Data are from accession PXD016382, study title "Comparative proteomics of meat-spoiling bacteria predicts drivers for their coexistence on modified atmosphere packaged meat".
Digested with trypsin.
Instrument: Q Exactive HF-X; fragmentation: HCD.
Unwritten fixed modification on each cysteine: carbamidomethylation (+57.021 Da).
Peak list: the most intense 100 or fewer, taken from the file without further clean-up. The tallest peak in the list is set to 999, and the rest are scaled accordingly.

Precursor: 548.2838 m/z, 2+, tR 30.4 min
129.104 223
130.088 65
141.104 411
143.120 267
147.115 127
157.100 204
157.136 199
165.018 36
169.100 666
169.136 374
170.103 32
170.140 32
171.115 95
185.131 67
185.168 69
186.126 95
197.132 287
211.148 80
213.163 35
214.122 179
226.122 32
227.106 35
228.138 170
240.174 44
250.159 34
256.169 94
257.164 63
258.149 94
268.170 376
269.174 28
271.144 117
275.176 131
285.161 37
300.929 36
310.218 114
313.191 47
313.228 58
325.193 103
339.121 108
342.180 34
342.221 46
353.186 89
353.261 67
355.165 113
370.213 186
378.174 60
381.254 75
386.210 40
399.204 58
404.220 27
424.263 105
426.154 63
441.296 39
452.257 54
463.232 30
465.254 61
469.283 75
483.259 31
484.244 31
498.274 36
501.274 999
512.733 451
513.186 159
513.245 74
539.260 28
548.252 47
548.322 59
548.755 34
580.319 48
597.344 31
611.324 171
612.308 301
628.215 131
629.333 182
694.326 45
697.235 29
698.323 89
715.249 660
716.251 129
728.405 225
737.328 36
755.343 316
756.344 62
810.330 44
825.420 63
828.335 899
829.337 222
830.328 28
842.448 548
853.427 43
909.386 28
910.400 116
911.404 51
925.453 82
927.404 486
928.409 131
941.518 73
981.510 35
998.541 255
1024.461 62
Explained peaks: 147.115 y1 +K | 399.204 y3 +HD | 698.323 y6 +PSD | 755.343 y7 +G | 378.174 y7²⁺ | 925.453 y9 +GI | 463.232 y9²⁺ | 171.115 b2 +GL | 228.138 b3 +G | 129.104 y1-H2O | 130.088 y1-NH3 | 737.328 y7-H2O | 143.120 a2 | 756.344 y7 M+1
Interpretation: GLGIGPSDHDK
Probability correct: 90%
Chemical formula: C46H74N14O17 | Calculated monoisotopic mass: 1094.5356 Da | Explained intensity: 12% | Bond coverage: 6 of 10 | Protein: ABC transporter ATP-binding protein (ykpA, A0A1D2KY73) | Protein's organism: Brochothrix thermosphacta | Precursor neutral mass: 1094.553 Da